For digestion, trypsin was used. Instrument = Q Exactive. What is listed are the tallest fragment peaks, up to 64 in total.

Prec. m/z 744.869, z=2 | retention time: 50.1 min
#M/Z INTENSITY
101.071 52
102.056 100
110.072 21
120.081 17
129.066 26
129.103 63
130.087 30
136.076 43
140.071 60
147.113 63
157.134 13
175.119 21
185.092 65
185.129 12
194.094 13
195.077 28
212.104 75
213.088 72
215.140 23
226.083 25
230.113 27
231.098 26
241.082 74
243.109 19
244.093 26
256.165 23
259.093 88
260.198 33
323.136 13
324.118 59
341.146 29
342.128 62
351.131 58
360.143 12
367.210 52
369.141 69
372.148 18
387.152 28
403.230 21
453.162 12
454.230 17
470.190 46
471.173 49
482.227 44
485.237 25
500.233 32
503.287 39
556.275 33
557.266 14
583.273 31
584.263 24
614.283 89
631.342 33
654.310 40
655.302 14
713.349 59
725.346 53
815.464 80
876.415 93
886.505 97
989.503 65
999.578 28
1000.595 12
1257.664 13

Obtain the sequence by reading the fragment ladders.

The 2+ precursor ion, m/z 744.869, has neutral mass 1487.723 Da.

Stepping through the y ions from the C-terminus, beginning from water plus a proton (19.018):
y1 175.119: +156.101 = R
y 557.266: +382.147 = an unassigned stretch
y 614.283: +57.017 = G
y 713.349: +99.066 = V
y 876.415: +163.066 = Y
y 989.503: +113.088 = L/I
How far from the last y ion to MH+? 499.23 = an unassigned stretch

b series | from N-terminus | start H+ (1.007):
b2 213.088: +212.081 = a gap (could be D + P, in either order)
b4 387.152: +174.064 = a gap consistent with S + S
b5 500.233: +113.081 = L/I

From these steps alone: [212.081][174.064]LLYVG[382.147]R. L is written for L/I.

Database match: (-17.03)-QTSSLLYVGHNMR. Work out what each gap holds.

(-17.03)-QT weighs 212.080, for the gap of 212.081.
SS weighs 174.064, for the gap of 174.064.
HNM weighs 382.142, for the gap of 382.147.
Total: 1487.719 Da calculated, 1487.723 Da from the precursor.

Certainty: firm
What each peak is:
Imm-Q 101.071
Imm-H 110.072
Imm-Y 136.076
y1 175.119
a2 185.092
b2-H2O 195.077
b2 213.088
b4-H2O 369.141
b4 387.152
b5-H2O 482.227
b5 500.233
y4 557.266
y5 614.283
y6 713.349
y7 876.415
y8 989.503
Probably co-isolated: QTEELAALQNEIK, 2+, precursor 743.89. Ions: y1 147.113, b2 230.113, y2 260.198, y4 503.287, y5 631.342, y7 815.464, y8 886.505, y11 1257.664